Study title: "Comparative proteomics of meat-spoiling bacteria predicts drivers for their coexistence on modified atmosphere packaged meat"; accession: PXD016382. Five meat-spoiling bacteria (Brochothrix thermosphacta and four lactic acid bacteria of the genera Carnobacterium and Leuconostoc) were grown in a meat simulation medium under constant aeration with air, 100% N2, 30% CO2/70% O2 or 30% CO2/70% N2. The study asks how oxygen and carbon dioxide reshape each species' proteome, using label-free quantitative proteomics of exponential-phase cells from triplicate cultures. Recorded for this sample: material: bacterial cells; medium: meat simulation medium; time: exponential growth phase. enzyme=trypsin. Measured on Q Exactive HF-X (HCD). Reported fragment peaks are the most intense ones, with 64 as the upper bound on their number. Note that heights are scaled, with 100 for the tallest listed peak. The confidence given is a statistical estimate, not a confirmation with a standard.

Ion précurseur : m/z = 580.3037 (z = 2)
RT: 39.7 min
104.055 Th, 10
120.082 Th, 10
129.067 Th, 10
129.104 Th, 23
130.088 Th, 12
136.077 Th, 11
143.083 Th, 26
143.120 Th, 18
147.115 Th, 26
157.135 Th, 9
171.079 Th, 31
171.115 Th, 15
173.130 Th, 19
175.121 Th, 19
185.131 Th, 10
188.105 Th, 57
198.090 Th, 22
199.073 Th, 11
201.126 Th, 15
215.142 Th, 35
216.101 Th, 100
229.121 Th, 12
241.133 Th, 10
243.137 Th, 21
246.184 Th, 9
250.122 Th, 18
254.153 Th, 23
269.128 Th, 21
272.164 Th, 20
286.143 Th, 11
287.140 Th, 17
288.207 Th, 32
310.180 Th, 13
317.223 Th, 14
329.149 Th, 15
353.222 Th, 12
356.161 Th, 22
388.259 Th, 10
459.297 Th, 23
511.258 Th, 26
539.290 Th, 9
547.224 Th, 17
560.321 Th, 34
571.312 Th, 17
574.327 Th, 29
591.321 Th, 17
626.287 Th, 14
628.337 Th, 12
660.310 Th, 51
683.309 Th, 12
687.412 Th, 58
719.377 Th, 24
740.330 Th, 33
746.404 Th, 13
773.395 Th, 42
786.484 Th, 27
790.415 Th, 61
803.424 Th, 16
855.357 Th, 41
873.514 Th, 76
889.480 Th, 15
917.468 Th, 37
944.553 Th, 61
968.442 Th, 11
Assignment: LENGWGSQIR
P(correct): 0.99
PTMs: none
Calculated mass: 1158.5782 Da
Precursor mass error: +12.6 ppm
Interpreted peaks: {"175.121": "y1", "215.142": "a2", "243.137": "b2", "288.207": "y2", "560.321": "y5", "746.404": "y6", "803.424": "y7", "917.468": "y8"}
Probably co-isolated: NTASVIDAAAVK [z=2] - y1 147.115, b2 216.101, y2 246.184, b3 287.140, y3 317.223, y4 388.259, y5 459.297, y6 574.327, y7 687.412, y8 786.484, y9 873.514, y10 944.553